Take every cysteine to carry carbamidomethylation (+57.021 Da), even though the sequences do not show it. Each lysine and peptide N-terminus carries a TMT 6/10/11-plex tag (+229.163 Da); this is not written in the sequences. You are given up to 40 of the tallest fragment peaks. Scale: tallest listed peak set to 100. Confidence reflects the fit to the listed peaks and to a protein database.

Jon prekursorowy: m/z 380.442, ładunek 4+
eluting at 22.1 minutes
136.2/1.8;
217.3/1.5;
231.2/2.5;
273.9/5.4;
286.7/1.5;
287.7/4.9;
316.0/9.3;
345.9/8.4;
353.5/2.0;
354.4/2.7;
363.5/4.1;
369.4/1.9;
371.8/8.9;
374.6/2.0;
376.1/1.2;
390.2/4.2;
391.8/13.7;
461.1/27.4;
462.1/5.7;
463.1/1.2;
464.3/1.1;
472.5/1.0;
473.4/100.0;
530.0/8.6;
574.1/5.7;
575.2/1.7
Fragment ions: y5(2+) 363.5; y6(2+) 391.8; y7(2+) 473.4; y7(3+) 316.0; y8(2+) 530.0; y8(3+) 353.5; b1 390.2; b2 461.1; b3 574.1; b2 13C 462.1; b3 13C 575.2
Call: CALYGHEHFR (0.99)
Formula: C65[13C]4H100N19[15N]O17S | Monoisotopic mass: 1517.7401 Da | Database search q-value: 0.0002 | Neutral mass: 1517.739 Da | Residues the ladder does not order: H6-R10

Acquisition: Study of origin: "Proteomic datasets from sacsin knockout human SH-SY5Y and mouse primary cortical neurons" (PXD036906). Organism(s): Mus musculus. For digestion, trypsin was used. Note that fragmentation was by CID. MS2 resolution: low (0.5 m/z tolerance).